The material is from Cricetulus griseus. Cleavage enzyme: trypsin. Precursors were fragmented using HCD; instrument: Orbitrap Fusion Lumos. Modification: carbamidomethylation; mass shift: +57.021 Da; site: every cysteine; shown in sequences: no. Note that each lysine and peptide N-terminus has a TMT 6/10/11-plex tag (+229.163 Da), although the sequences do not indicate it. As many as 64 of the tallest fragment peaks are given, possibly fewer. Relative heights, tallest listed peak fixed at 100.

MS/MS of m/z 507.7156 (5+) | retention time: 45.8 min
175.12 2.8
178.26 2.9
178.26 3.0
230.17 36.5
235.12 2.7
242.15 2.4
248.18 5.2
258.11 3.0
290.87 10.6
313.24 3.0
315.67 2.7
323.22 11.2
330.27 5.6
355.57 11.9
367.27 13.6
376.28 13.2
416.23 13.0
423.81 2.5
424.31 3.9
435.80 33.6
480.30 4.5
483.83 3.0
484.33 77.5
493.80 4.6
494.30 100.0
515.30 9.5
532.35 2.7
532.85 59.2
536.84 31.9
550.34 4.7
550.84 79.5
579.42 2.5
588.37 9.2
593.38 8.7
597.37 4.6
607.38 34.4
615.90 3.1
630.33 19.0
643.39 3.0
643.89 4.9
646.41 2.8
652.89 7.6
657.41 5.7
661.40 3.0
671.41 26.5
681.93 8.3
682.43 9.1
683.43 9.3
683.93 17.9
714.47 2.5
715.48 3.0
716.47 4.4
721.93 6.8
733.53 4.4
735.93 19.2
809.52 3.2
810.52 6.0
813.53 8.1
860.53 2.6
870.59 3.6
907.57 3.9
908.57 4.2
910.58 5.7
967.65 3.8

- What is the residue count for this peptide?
  It contains 14 residues.

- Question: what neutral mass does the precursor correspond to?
  Multiplying (m/z − 1.00728) by 5 gives a neutral mass of 2533.542 Da.

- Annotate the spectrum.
  494.30 [b5^2]; 550.84 [b6^2]; 484.33 [y4^2]; 532.85 [y5^2]; 230.17 [intact tag]; 607.38 [b7^2]; 435.80 [y3^2]; 671.41 [b8^2]; 735.93 [b9^2]; 630.33 [b4]; 367.27 [y2^2]; 376.28 [y1]; 416.23 [b2]; 355.57 [y5^3]; 323.22 [y4^3]; 290.87 [y3^3]; 515.30 [b3]; 588.37 [y6-18^2]; 652.89 [y7-17^2]; 597.37 [y6^2]; 733.53 [y2]; 967.65 [y4]; 870.59 [y3]; 258.11 [QE internal]; 661.40 [y7^2]; 235.12 [PH internal]; 242.15 [IQ internal]

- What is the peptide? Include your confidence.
  * ADVDKIIQEPPHKK: near certain, 99%

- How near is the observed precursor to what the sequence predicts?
  Theoretical m/z = 507.7153, thus error = +0.5 ppm.

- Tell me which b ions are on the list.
  b2, b3, b4, b5, b6, b7, b8 and b9.

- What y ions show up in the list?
  y1, y2, y3, y4, y5, y6 and y7.

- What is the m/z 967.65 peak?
  m/z 967.65, ion y4, the last 4 residues (PHKK), charge 1+.